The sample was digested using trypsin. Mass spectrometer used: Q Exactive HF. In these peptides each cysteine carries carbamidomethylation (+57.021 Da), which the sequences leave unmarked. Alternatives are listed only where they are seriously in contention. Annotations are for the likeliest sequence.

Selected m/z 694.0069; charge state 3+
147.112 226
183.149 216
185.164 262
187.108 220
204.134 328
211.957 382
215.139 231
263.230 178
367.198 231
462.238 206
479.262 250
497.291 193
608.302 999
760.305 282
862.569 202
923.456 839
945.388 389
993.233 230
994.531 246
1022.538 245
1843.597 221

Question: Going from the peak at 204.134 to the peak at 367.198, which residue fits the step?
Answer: Difference 163.064, in line with tyrosine (Y) (residue mass 163.063).

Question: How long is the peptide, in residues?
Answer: Residue count: 18.

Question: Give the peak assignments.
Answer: 147.112: y1 +K, 204.134: y2 +G, 367.198: y3 +Y, 760.305: y6 +DDY, 945.388: y8 +NA, 479.262: b4, 608.302: b5 +E, 923.456: b8 +PFA, 462.238: b8^2+, 1022.538: b9 +V, 187.108: y2-17, 994.531: a9

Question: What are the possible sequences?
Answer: EVLHEPFAVINADDYYGK (0.99)

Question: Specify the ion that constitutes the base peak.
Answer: m/z 608.302 is due to b5, that is, the first 5 residues (EVLHE), charge 1+.

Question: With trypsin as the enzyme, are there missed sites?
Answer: No missed sites.

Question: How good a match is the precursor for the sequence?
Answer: +1.9 ppm, based on a calculated m/z of 694.0056.

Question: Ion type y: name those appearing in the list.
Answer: y1, y2, y3, y6 and y8.